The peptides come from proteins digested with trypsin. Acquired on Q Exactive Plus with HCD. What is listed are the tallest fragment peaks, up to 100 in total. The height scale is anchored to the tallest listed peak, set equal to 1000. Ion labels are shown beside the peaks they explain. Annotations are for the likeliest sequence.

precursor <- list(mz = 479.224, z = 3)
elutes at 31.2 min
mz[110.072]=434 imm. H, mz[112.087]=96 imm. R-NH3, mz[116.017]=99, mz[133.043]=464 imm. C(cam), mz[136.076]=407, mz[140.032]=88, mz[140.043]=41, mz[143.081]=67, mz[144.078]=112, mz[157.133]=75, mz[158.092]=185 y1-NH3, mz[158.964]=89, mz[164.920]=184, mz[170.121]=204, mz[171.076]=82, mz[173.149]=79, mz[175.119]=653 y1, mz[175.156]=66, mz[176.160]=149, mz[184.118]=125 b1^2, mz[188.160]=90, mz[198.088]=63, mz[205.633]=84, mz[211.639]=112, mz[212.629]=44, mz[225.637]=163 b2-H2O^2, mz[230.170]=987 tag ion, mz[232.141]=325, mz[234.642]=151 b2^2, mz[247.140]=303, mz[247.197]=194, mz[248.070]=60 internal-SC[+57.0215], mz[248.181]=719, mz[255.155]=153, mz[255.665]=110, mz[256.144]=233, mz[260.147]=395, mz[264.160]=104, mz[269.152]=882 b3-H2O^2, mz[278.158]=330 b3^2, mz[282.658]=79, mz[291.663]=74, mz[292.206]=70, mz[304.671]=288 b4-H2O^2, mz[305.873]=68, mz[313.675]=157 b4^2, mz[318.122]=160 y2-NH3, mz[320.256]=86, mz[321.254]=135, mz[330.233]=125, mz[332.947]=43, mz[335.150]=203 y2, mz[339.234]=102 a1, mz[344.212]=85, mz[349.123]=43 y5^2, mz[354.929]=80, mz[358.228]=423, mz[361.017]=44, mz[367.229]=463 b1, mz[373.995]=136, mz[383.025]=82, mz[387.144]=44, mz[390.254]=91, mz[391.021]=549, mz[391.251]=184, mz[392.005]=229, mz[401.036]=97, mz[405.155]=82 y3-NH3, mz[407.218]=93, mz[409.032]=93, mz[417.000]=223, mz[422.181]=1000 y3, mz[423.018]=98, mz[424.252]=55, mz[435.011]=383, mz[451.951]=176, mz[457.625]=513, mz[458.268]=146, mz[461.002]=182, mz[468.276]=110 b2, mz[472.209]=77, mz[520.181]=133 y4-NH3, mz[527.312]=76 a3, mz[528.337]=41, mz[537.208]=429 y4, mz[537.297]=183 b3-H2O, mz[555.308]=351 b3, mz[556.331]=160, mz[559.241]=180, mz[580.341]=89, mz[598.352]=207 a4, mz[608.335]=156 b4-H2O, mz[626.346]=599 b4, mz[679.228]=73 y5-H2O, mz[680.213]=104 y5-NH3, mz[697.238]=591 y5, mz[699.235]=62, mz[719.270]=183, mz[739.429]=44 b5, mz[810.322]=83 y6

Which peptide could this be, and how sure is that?
[+229.1629]-HTSALC[+57.0215]N[+0.9840]SC[+57.0215]R, confident

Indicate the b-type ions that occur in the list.
b1, b2, b3, b4 and b5.